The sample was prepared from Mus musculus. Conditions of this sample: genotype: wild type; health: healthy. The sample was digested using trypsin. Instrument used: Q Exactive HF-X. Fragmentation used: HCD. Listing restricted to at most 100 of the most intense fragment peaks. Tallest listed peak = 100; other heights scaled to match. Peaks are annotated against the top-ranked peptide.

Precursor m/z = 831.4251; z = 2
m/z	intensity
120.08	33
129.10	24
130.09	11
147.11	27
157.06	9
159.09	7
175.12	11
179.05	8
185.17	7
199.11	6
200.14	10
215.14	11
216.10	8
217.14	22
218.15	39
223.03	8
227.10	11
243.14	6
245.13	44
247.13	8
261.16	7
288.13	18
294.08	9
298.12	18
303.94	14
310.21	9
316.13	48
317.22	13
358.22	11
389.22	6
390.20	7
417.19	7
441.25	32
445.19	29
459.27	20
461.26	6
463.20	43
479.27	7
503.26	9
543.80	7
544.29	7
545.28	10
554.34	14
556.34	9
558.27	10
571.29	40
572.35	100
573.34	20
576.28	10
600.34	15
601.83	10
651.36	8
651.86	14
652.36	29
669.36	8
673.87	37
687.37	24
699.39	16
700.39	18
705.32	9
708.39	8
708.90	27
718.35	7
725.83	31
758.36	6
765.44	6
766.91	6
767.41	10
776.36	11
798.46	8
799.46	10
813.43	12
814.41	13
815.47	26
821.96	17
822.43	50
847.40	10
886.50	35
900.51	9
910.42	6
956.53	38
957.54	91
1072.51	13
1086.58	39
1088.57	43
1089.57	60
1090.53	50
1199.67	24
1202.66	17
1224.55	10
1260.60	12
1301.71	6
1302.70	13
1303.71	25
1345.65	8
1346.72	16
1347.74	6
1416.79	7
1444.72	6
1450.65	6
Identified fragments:
mz,ion
147.11,y1 +K
218.15,y2 +A
317.22,y3 +V
572.35,y6 +PSA
687.37,y7 +D
815.47,y8 +K
886.50,y9 +A
957.54,y10 +A
479.27,y10^2
1086.58,y11 +E
543.80,y11^2
1199.67,y12 +L
600.34,y12^2
1346.72,y13 +F
673.87,y13^2
766.91,y14^2 +W
316.13,b2 +EW
463.20,b3 +F
576.28,b4 +L
705.32,b5 +E
776.36,b6 +A
847.40,b7 +A
1090.53,b9 +KD
1345.65,b12 +PSA
1444.72,b13 +V
129.10,y1-H2O
130.09,y1-NH3
200.14,y2-H2O
669.36,y7-H2O
298.12,b2-H2O
445.19,b3-H2O
558.27,b4-H2O
1072.51,b9-H2O
288.13,a2
822.43,precursor-H2O^2
215.14,int LE-CO
243.14,int LE
261.16,int FL
390.20,int FLE
120.08,immonium F
159.09,immonium W
767.41,y14^2 iso1
ID: EWFLEAAKDPSAVAK, 0.90
Mods: none | Molecular formula: C77H116N18O23 | Share of listed intensity explained: 53% | Measured neutral mass: 1660.836 Da | Order taken from the database: P10-A12
Further peaks fit a co-eluting peptide: MLITIMGTVKPNANR, 2+, precursor 829.96. Ions: y1 175.12, b2 245.13, b3 358.22, b4 459.27, y5 571.29, y6 699.39, y7 798.46, y9 956.53, y12 1301.71